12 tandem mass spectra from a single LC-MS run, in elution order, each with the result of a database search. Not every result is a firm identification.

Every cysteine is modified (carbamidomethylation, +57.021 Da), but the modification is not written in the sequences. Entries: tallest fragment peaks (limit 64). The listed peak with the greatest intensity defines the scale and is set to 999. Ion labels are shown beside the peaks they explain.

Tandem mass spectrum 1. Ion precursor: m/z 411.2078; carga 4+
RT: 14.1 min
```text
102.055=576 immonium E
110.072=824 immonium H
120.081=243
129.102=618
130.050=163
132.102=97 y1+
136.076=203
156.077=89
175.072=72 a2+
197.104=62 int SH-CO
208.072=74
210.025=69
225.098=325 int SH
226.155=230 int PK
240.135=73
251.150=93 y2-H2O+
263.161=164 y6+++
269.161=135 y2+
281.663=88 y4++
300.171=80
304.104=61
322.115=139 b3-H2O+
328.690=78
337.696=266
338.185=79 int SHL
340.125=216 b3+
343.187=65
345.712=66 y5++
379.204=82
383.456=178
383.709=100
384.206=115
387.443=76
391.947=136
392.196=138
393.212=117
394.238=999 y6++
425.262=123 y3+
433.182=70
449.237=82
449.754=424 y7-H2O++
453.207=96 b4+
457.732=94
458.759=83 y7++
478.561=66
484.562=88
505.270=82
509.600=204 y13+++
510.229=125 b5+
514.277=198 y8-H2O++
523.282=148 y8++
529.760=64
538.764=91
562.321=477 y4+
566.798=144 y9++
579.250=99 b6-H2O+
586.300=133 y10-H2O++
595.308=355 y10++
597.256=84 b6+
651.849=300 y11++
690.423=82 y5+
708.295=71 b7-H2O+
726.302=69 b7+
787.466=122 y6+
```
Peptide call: DSHLGSEEPKHRHL
Probability correct: 0.99
Molecular formula: C69H108N24O23; Calculated mass: 1640.8019 Da; Backbone bonds with an ion: 12 of 13; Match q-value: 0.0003; Source protein: Excitatory amino acid transporter 2 (SLC1A2, P43004); Cleavage: one end was not made by the enzyme

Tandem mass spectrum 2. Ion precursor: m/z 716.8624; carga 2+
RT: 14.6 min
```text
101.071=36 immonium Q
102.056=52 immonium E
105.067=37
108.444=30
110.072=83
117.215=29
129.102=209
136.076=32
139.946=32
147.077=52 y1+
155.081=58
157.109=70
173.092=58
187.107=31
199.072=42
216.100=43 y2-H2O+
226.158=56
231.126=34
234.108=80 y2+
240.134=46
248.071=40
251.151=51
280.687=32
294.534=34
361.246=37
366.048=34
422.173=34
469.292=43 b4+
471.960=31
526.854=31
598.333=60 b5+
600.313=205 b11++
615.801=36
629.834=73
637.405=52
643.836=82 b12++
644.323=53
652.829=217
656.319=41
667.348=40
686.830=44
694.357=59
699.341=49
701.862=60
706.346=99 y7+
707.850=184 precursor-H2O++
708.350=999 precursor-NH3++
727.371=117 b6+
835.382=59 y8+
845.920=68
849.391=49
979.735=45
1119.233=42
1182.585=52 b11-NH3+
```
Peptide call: RAQLEEASSARSQ
Probability correct: 0.85
Molecular formula: C56H97N21O23; Calculated mass: 1431.7066 Da; Backbone bonds with an ion: 5 of 12; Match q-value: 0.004; Source protein: Alpha-internexin (INA, Q16352); Cleavage: one end was not made by the enzyme

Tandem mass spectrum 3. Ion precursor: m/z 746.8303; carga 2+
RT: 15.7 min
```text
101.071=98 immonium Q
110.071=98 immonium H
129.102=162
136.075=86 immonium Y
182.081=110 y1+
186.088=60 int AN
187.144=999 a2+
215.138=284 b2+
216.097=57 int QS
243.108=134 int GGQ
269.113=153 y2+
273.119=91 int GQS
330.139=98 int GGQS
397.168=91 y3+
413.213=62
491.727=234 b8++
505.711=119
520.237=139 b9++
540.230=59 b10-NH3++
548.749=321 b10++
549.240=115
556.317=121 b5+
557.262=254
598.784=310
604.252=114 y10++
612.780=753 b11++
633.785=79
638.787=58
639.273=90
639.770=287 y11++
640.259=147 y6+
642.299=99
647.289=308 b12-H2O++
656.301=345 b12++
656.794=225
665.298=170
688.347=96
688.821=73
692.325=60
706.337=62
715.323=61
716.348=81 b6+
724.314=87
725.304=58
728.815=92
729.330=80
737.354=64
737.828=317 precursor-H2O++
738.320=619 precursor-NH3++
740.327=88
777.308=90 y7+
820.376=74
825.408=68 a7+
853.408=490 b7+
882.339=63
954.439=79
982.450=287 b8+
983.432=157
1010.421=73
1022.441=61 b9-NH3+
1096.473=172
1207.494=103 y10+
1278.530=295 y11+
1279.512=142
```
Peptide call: TIANRCHEGGQSY
Probability correct: 0.99
Molecular formula: C60H93N21O22S; Calculated mass: 1491.6525 Da; Backbone bonds with an ion: 10 of 12; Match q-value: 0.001; Source protein: Fibronectin (FN1, P02751); Cleavage: one end was not made by the enzyme

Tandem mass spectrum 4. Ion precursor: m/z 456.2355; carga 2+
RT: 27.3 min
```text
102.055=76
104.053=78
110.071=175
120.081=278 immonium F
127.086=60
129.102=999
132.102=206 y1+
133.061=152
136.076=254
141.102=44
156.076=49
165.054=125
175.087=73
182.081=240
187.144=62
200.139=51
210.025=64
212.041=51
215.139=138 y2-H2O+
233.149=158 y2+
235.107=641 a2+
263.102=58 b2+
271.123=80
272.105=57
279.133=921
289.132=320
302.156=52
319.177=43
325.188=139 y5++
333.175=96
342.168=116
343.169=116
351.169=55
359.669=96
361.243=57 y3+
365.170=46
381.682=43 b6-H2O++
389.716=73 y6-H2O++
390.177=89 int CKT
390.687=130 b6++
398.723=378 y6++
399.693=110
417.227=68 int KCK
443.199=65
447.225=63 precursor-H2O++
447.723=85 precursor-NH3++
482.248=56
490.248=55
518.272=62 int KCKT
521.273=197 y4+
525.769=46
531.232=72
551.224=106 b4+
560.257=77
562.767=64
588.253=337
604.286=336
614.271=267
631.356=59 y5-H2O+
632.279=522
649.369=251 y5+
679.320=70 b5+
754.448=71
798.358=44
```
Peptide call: DFKCKTL
Probability correct: 0.99
Molecular formula: C40H66N10O12S; Calculated mass: 910.4582 Da; Backbone bonds with an ion: 6 of 6; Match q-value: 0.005; Source protein: Signal transducer and activator of transcription 1-alpha/beta (STAT1, P42224)

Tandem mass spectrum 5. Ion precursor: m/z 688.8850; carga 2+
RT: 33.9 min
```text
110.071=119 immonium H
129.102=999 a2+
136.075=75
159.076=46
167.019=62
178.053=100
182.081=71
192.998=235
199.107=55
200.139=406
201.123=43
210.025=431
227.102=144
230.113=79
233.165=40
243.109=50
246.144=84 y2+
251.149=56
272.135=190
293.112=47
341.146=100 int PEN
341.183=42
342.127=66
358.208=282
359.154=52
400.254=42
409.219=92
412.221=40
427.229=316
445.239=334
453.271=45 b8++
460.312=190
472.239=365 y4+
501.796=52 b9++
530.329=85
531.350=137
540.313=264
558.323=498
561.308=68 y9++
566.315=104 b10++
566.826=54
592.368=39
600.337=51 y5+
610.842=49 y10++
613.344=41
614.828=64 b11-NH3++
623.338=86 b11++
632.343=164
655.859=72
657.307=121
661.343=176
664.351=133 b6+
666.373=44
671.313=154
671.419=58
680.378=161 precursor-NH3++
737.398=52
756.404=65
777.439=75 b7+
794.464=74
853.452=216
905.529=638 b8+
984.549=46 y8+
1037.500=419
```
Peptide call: GVVHRDLKPENL
Probability correct: 0.85
Other possibilities: GVVHRDLKPENI (prob. 0.15)
Molecular formula: C60H101N19O18; Calculated mass: 1375.7572 Da; Backbone bonds with an ion: 9 of 11; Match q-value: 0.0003; Cleavage: one end was not made by the enzyme

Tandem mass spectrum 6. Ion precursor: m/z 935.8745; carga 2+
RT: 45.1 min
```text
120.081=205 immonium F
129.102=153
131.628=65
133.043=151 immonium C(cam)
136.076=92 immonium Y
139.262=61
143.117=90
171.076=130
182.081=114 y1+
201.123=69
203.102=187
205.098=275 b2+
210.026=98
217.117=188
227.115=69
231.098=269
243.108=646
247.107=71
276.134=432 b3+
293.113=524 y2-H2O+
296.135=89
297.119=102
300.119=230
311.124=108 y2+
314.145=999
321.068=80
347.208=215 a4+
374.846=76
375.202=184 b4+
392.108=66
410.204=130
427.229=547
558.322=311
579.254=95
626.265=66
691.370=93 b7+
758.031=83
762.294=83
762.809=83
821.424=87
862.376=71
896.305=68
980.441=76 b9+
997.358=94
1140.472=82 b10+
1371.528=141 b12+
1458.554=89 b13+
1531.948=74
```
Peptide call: FGAVTKSECCCASTEY via the M+1 peak
Probability correct: 0.99
Molecular formula: C76H116N20O29S3; Calculated mass: 1868.7379 Da; Backbone bonds with an ion: 10 of 15; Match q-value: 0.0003; Source protein: Fibrillin-1 (FBN1, P35555)

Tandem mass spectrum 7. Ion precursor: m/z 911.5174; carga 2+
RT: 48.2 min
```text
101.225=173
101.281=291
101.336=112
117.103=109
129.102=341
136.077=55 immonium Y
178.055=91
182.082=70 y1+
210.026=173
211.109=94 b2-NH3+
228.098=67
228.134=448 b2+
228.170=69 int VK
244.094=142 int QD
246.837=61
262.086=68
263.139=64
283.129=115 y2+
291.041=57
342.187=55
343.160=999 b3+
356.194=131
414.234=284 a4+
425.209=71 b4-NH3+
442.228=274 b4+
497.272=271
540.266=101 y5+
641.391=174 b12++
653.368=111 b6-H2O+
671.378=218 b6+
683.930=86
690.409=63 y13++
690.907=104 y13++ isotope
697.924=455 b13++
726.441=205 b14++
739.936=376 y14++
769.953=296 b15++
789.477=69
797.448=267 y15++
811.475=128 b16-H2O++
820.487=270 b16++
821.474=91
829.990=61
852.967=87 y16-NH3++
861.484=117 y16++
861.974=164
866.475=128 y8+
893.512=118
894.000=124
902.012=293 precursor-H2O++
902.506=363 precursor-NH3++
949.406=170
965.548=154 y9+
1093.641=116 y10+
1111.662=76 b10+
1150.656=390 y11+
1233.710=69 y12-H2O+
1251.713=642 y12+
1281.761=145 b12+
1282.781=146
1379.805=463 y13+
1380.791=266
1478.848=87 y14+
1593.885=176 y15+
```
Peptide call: VQDVKTGKVRAVIGSTY via the M+1 peak
Probability correct: 0.99
Molecular formula: C80H137N23O25; Calculated mass: 1820.0156 Da; Backbone bonds with an ion: 15 of 16; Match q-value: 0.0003; Source protein: Major vault protein (MVP, Q14764)

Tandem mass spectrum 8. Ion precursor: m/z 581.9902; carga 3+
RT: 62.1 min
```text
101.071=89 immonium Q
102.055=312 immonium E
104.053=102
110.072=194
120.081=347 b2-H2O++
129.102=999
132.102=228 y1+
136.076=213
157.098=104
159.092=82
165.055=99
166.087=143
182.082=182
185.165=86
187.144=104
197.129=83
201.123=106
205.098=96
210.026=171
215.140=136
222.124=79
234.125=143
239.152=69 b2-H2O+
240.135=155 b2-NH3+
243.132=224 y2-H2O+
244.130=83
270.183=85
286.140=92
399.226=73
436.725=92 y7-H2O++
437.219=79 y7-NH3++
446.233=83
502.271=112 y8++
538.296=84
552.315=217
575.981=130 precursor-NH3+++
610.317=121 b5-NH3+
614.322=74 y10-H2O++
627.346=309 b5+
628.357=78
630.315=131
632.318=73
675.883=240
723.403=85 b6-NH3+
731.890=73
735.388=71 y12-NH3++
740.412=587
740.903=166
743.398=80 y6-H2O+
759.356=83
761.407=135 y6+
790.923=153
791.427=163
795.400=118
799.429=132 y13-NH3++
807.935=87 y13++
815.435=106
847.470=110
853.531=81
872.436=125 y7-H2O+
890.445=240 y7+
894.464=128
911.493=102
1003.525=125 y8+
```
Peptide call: KQQLELLEEDKKEL via the M+1 peak
Probability correct: 0.90
Molecular formula: C76H131N19O27; Calculated mass: 1741.9462 Da; Backbone bonds with an ion: 6 of 13; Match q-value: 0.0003; Source protein: Shootin-1 (SHTN1, A0MZ66)

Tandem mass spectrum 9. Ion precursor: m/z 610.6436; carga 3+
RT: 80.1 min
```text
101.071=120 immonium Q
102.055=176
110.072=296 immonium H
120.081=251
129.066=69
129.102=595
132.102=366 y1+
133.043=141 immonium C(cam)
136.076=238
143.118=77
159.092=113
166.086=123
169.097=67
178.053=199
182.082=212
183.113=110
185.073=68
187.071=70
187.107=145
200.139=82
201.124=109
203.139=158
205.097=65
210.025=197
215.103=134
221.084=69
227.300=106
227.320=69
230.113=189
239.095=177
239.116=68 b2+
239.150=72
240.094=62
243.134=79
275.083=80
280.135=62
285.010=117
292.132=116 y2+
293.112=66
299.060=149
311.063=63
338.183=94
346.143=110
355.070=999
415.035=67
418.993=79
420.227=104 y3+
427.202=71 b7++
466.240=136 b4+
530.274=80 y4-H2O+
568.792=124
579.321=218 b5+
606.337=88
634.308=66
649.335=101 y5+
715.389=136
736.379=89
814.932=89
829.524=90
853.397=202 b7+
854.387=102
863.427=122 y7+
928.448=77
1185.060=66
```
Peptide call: HTLNLCNIDVTQKCL via the M+1 peak
Probability correct: 0.90
Molecular formula: C76H129N23O25S2; Calculated mass: 1827.8971 Da; Backbone bonds with an ion: 9 of 14; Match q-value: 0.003; Source protein: V-type proton ATPase 116 kDa subunit a 1 (ATP6V0A1, Q93050)

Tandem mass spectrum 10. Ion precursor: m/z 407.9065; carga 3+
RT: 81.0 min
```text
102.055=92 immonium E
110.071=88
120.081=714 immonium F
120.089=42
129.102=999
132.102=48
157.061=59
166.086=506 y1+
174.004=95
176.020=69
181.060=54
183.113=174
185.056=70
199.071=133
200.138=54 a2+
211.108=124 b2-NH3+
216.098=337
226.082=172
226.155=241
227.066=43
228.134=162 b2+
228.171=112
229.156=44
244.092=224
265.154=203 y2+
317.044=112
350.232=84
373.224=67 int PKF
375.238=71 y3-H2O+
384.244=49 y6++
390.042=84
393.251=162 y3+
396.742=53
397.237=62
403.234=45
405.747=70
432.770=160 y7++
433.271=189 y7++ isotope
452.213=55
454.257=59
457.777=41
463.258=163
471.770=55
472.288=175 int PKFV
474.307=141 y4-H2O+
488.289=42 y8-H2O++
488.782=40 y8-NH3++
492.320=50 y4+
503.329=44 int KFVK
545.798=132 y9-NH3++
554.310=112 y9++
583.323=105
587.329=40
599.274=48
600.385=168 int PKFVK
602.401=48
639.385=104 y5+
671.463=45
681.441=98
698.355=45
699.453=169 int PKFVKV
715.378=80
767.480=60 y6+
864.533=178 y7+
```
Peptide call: LNEPKFVKVF via the M+1 peak
Probability correct: 0.99
Molecular formula: C60H93N13O14; Calculated mass: 1219.6965 Da; Backbone bonds with an ion: 9 of 9; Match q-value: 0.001; Source protein: Semaphorin-3B (SEMA3B, Q13214)

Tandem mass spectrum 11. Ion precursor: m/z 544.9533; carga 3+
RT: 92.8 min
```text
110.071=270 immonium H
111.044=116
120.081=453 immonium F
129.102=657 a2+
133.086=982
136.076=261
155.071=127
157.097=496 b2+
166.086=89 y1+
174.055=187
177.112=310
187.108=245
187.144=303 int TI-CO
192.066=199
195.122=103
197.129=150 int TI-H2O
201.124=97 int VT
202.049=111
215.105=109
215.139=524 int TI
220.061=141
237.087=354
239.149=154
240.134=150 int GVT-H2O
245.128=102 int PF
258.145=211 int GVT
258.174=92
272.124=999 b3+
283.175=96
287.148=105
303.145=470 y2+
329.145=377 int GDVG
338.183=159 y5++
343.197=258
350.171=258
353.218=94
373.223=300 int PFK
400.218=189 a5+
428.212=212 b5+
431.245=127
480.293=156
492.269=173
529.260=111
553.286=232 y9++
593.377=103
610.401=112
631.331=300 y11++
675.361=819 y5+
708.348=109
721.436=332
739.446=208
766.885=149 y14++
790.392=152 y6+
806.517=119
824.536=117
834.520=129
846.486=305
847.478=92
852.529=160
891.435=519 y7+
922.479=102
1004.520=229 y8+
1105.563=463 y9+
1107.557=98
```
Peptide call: VGDVGVTITDPFKHF via the M+1 peak
Probability correct: 0.99
Molecular formula: C76H114N18O22; Calculated mass: 1630.8355 Da; Backbone bonds with an ion: 12 of 14; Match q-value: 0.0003; Source protein: Destrin (DSTN, P60981)

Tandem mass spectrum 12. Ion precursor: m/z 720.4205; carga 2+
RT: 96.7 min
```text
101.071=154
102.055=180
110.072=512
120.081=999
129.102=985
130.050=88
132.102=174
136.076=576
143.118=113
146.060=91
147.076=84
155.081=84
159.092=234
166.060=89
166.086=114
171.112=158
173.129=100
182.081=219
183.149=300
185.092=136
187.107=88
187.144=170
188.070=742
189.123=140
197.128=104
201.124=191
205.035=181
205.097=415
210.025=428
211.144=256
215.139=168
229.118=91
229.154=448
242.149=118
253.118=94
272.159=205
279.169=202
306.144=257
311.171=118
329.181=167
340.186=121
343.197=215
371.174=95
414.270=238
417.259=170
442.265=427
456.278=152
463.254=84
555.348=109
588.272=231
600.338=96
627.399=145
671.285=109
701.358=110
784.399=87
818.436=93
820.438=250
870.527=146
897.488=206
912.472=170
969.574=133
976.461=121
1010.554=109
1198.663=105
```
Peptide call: no reliable match

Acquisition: The sample is from Homo sapiens. The sample: material: prefrontal cortex, sarkosyl-insoluble filament extract; clinical group: FTLD-TDP type C; extract: sarkosyl-insoluble, chymotrypsin digest; fraction: 1. Enzyme: chymotrypsin. MS/MS on Q Exactive Plus, fragmentation by HCD.